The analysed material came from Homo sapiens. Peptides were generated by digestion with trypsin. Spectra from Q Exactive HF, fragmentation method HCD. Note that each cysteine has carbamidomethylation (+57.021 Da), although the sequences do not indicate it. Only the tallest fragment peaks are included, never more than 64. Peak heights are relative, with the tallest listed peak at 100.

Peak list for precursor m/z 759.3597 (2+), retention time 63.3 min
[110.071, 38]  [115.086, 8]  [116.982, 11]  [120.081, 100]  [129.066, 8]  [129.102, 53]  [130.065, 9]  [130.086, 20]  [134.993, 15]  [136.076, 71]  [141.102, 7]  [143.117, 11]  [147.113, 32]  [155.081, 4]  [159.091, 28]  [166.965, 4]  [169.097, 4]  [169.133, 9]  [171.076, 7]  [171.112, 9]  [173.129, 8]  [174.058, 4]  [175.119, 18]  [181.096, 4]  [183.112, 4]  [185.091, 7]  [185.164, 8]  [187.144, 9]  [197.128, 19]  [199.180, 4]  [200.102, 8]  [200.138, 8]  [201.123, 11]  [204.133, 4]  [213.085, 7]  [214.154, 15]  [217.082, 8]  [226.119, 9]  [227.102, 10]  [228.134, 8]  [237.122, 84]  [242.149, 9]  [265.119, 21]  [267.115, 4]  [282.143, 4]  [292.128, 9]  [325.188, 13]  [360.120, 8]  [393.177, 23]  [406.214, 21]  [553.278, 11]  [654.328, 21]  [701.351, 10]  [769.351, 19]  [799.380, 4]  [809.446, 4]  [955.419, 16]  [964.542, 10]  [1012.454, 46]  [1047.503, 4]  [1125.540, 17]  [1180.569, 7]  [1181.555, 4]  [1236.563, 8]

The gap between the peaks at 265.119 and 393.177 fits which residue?
Between the peaks lies a gap of 128.058, matching glutamine (Q), for which the residue mass is 128.059.

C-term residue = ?
The residue is lysine (K).

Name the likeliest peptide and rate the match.
TYQIGWDTFCVK, very high

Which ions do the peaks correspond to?
imm(F) = 120.081 | y1-H2O = 129.102 | y1-NH3 = 130.086 | imm(Y) = 136.076 | int(IG-CO) = 143.117 | y1 = 147.113 | imm(W) = 159.091 | int(IG) = 171.112 | int(QI-CO) = 214.154 | int(DT) = 217.082 | a2 = 237.122 | int(QI) = 242.149 | b2 = 265.119 | int(YQ) = 292.128 | b3 = 393.177 | y3 = 406.214 | y4 = 553.278 | y5 = 654.328 | y6 = 769.351 | y8 = 1012.454 | y9 = 1125.540 | y10-NH3 = 1236.563

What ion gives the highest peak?
The peak at m/z 120.081 is the ion imm(F), which here means the immonium ion of phenylalanine.

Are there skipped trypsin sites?
It has none.